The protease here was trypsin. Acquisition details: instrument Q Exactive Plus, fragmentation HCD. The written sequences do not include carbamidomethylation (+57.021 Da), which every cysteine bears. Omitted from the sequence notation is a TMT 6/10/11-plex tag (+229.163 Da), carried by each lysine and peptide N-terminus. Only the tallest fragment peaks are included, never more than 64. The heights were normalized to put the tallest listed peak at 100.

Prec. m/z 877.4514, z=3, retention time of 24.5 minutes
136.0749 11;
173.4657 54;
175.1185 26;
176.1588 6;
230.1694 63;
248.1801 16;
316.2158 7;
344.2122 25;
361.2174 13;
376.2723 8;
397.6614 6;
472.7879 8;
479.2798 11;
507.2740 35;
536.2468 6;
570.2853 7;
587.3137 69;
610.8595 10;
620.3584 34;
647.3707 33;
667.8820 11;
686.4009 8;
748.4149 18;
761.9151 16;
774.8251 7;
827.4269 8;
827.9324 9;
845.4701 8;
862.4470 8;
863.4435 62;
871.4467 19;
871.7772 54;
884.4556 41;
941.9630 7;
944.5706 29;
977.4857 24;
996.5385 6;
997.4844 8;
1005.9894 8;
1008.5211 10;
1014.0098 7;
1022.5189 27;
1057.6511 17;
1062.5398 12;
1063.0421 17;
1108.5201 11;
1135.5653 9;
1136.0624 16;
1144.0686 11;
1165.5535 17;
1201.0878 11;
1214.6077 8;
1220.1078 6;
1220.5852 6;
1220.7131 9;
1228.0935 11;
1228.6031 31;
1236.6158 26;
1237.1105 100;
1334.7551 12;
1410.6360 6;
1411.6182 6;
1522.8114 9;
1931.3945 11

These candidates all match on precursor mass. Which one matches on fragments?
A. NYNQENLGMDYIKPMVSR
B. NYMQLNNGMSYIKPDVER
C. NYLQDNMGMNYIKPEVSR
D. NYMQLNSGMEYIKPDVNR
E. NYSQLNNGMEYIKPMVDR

C, that is, NYLQDNMGMNYIKPEVSR. The matched b and y ions number 8 for A, 7 for B, 30 for C, 7 for D and 6 for E.

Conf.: almost certain
Labelled peaks: 587.3137 (y5); 230.1694 (cleaved tag); 863.4435 (b5); 871.7772 (parent-NH3³⁺); 884.4556 (y13²⁺); 507.2740 (b2); 620.3584 (b3); 1228.6031 (b17²⁺); 944.5706 (y6); 1022.5189 (b13²⁺); 175.1185 (y1); 344.2122 (b1); 977.4857 (b6); 871.4467 (parent-H2O³⁺); 748.4149 (b4); 1057.6511 (y7); 1063.0421 (y16²⁺ isotope); 1165.5535 (b8); 1136.0624 (b15²⁺ isotope); 761.9151 (y11²⁺); 361.2174 (y3); 1334.7551 (y9); 1062.5398 (y16²⁺); 1144.0686 (y17²⁺); 479.2798 (a2); 136.0749 (imm(Y)); 1108.5201 (b7); 667.8820 (y9²⁺); 610.8595 (y8²⁺); 827.9324 (y12²⁺ isotope); 1135.5653 (b15²⁺); 1522.8114 (y11); 1220.7131 (y8); 827.4269 (y12²⁺); 997.4844 (y15-NH3²⁺); 472.7879 (y6²⁺); 1005.9894 (y15²⁺); 316.2158 (a1); 941.9630 (y14²⁺); 1014.0098 (b13-NH3²⁺); 570.2853 (y5-NH3); 1410.6360 (b10); 1220.1078 (b17-NH3²⁺)